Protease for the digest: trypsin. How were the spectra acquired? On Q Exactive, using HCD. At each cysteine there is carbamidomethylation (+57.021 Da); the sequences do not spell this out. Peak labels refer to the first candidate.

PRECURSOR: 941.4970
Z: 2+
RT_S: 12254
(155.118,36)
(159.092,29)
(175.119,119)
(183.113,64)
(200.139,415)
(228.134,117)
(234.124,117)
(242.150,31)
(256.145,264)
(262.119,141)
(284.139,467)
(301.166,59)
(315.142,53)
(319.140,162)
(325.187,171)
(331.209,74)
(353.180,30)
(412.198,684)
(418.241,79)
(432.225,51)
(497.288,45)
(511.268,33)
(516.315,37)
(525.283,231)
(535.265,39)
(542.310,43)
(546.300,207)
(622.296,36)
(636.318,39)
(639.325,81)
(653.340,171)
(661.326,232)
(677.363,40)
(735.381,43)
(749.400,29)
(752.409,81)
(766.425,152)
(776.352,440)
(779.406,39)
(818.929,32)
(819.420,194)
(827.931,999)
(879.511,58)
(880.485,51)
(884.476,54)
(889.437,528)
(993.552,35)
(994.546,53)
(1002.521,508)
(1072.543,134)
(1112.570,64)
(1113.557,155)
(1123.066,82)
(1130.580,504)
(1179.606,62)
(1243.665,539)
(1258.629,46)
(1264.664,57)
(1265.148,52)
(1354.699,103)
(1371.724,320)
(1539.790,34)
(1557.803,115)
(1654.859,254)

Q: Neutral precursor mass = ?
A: By the relation M = (m/z − 1.00728) × 2, M is 1880.979 Da.

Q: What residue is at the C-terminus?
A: R, that is, arginine.

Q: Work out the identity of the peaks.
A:
immonium W 159.092
y1 175.119
a2 200.139
b2 228.134
QL internal 242.150
PW-CO internal 256.145
PW internal 284.139
b3 325.187
y3 331.209
PWQ internal 412.198
y4 418.241
b4 511.268
LPWQ internal 525.283
y5 546.300
b5-NH3 622.296
b5 639.325
PWQLQ internal 653.340
y6 661.326
y12-H2O²⁺ 677.363
b6-NH3 735.381
b6 752.409
PWQLQL internal 766.425
y7 776.352
y13²⁺ 779.406
y14-H2O²⁺ 818.929
y14-NH3²⁺ 819.420
y14²⁺ 827.931
y15²⁺ 884.476
y8 889.437
b8 993.552
y9 1002.521
y10-H2O 1112.570
y10-NH3 1113.557
y10 1130.580
y11 1243.665
y12-NH3 1354.699
y12 1371.724
y13-H2O 1539.790
y13 1557.803
y14 1654.859

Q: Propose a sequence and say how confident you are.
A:
#1 NLPWQLQLLDDQSGVR - 99%